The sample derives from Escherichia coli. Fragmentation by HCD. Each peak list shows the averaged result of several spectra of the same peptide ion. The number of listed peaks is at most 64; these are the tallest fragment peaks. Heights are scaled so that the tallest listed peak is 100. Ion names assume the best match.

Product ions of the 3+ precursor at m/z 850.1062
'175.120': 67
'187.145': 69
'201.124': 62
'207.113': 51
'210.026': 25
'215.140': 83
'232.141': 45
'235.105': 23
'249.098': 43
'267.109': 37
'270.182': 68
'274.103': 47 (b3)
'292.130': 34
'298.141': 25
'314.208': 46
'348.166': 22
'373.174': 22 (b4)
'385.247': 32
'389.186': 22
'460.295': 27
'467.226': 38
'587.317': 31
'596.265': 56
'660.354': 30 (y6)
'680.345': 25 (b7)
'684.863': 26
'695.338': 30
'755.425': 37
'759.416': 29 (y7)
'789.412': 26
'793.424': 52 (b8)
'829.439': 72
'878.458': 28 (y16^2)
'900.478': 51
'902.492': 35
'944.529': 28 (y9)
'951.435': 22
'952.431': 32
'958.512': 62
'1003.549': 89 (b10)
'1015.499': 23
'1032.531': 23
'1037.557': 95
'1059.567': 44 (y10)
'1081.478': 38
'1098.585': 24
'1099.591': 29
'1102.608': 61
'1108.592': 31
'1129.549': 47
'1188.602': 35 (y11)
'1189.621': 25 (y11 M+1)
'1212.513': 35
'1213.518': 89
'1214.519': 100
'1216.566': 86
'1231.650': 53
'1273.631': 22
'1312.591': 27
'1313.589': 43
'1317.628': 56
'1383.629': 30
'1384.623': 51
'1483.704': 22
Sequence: TGDVIHGLPLEEVEDGKVFHAGTK (0.90)
Modified residues: none; Molecular formula: C113H178N30O37; Share of listed intensity explained: 17%; Bond coverage: 10 of 23